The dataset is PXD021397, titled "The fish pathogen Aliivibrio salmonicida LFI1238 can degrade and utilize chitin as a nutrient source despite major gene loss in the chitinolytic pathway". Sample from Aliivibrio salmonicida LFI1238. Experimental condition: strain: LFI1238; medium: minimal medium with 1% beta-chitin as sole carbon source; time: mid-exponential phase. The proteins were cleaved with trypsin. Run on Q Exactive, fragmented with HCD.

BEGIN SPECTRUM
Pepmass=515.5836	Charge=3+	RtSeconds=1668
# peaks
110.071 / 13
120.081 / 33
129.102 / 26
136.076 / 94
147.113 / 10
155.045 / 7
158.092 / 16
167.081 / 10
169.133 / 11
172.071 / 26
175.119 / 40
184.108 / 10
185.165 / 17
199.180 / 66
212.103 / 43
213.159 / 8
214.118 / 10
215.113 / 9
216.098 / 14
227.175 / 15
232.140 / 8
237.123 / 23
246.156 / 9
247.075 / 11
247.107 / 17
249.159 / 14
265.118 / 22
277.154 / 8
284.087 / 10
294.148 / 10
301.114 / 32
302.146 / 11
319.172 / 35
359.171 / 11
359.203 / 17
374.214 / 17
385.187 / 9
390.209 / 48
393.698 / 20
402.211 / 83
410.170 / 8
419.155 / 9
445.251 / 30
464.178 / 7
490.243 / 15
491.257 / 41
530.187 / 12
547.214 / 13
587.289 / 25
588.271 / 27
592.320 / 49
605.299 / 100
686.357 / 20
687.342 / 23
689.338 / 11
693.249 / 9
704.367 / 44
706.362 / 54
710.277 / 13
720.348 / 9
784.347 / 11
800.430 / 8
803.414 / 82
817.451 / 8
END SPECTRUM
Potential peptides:
1. NGEYTYIVNTASGR | almost certain, 99%
Modified residues: none
Formula: C66H101N19O24
Theoretical neutral mass: 1543.7267 Da
Precursor mass error: +1.5 ppm
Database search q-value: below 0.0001
Organism: Aliivibrio salmonicida
Measured neutral mass: 1543.729 Da
Residues the ladder does not order: N1-G2, T5-Y6
Fragment ions: y_6 = 605.299, immonium Y = 136.076, y_4 = 390.209, y_7 = 704.367, y_5 = 491.257, y_1 = 175.119, y_3 = 319.172, b_3 = 301.114, y_6-17 = 588.271, b_2 = 172.071, y_6-18 = 587.289, int YT-28 = 237.123, y_12^2+ = 687.342, int YT = 265.118, y_7-18 = 686.357, int IV-28 = 185.165, int YT-18 = 247.107, y_1-17 = 158.092, int NT = 216.098, int YI-28 = 249.159, b_6-18 = 710.277, b_5-18 = 547.214, y_3-17 = 302.146, int VN = 214.118, y_6-18^2+ = 294.148, b_3-17 = 284.087, y_2-17 = 215.113, y_2 = 232.140, int IV = 213.159, y_8-17 = 800.430, y_8 = 817.451, int YI = 277.154, b_4 = 464.178, b_2-17 = 155.045